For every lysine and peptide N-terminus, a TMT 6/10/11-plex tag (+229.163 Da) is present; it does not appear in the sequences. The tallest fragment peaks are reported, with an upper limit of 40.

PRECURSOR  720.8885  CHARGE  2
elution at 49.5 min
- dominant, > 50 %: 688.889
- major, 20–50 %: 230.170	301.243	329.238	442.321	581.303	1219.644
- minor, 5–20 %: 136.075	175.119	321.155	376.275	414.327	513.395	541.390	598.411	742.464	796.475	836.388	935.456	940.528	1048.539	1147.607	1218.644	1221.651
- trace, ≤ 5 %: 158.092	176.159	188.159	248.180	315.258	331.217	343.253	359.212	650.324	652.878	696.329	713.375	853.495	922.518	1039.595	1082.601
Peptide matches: {"VIVGM[Oxidation]DGSVYR": 0.99}
Intensity explained: 80%
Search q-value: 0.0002
Species: Drosophila melanogaster
Neutral mass: 1439.762 Da
Order not shown by the fragments: G7-Y10
Interpreted peaks: 136.075 is Y immonium; 158.092 is y1-NH3; 175.119 is y1; 230.170 is intact tag; 301.243 is a1; 321.155 is y2-NH3; 329.238 is b1; 414.327 is a2; 442.321 is b2; 513.395 is a3; 541.390 is b3; 581.303 is y5; 598.411 is b4; 688.889 is precursor-CH4SO^2; 696.329 is y6; 796.475 is b6-CH4SO; 836.388 is y8-CH4SO; 853.495 is b7-CH4SO; 935.456 is y9-CH4SO; 940.528 is b8-CH4SO; 1039.595 is b9-CH4SO; 1048.539 is y10-CH4SO

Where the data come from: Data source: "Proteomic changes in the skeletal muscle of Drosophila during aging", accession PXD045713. The sample comes from Drosophila melanogaster. For digestion, trypsin was used. Note that the data were acquired on Orbitrap Fusion with HCD fragmentation.